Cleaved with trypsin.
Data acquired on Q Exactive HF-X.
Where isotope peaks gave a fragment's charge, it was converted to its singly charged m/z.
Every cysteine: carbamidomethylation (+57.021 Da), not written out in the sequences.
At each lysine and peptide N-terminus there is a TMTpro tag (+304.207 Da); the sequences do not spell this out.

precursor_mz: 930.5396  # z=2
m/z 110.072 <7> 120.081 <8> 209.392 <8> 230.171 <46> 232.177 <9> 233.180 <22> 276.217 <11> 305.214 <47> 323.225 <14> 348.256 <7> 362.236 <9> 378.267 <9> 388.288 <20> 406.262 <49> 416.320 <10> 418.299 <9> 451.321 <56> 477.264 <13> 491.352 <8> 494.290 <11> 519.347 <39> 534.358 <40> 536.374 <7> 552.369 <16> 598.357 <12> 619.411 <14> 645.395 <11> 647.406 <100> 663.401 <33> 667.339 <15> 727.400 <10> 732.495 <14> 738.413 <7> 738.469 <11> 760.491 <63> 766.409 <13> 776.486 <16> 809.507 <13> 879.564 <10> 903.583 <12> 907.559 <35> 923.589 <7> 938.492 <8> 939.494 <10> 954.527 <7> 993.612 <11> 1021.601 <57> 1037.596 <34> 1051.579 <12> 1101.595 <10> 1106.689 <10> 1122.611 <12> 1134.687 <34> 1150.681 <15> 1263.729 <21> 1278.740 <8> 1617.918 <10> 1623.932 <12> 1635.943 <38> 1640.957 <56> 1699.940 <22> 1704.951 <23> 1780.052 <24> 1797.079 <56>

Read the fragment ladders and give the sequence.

Converting the precursor at m/z 930.5396 (2+) to neutral mass gives 1859.065 Da.

y ladder from the C-terminus, baseline water + proton = 19.018:
y1 451.321: +432.303 = K(+304.21)
y2 552.369: +101.048 = T
y4 738.469: +186.100 = a gap (could be S + V, in either order)
y5 809.507: +71.038 = A
Subtracting the last y ion from MH+: 1050.56 = a gap of unknown composition

b series read N-terminus first; origin at a proton (1.007):
b1 362.236: +361.229 = G with the terminal +304.21
b2 477.264: +115.028 = D
b3 667.339: +190.075 = W(+3.99)
b4 766.409: +99.070 = V
b6 938.492: +172.083 = a gap (could be A + T, in either order)
b7 1051.579: +113.087 = L/I
b8 1122.611: +71.032 = A

These steps get as far as GDW[+3.9949]V{172.083}LA{186.100}TK, leaving the gaps open. L is written for L/I.

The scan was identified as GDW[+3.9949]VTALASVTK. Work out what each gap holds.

- TA: calculated 172.085, observed 172.083
- SV: calculated 186.100, observed 186.100
Peptide mass: 1859.065 Da (calculated).

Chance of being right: 90%
What each peak is:
- whole tag, 305.214
- b1, 362.236
- y1, 451.321
- b2, 477.264
- y2-H2O, 534.358
- y2, 552.369
- b3, 667.339
- a4, 738.413
- y4, 738.469
- b4, 766.409
- y5, 809.507
- b6, 938.492
- b7, 1051.579
- b8, 1122.611